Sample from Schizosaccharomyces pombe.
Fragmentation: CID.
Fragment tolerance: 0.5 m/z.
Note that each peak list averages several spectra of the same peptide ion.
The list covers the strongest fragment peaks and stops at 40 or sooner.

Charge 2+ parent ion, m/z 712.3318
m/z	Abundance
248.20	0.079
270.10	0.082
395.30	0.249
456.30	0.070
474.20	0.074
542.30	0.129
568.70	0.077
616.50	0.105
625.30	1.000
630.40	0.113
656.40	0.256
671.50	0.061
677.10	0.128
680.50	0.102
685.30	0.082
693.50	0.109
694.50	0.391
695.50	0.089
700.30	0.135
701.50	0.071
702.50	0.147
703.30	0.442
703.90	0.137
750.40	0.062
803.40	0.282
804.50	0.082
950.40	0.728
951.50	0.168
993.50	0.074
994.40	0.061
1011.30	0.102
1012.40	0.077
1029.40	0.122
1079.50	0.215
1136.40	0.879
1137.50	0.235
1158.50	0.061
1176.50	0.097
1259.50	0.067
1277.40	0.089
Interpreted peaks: 248.20 y2; 395.30 y3; 542.30 y4; 656.40 y5; 803.40 y6; 950.40 y7; 1079.50 y8; 1136.40 y9; 568.70 y9^2+; 625.30 y10^2+; 474.20 b5; 1029.40 b9; 1176.50 b10; 616.50 y10-18^2+; 270.10 b3-18; 456.30 b5-18; 750.40 b7-18; 1158.50 b10-18; 1259.50 b11-18; 703.30 prec-18^2+; 804.50 y6 isotope; 951.50 y7 isotope; 1137.50 y9 isotope
Peptide candidates:
- SSIGEFM[+15.9949]NFFTK, probability 0.99
Mods: oxidation on M7
Elemental formula: C65H94N14O20S
Explained intensity: 74%
Cleavages seen: 9 of 11
Protein match: Synaptobrevin homolog ykt6 (ykt6, O60073)
Residues: 34-45
Protein's organism: Schizosaccharomyces pombe
Residues the ladder does not order: T11-K12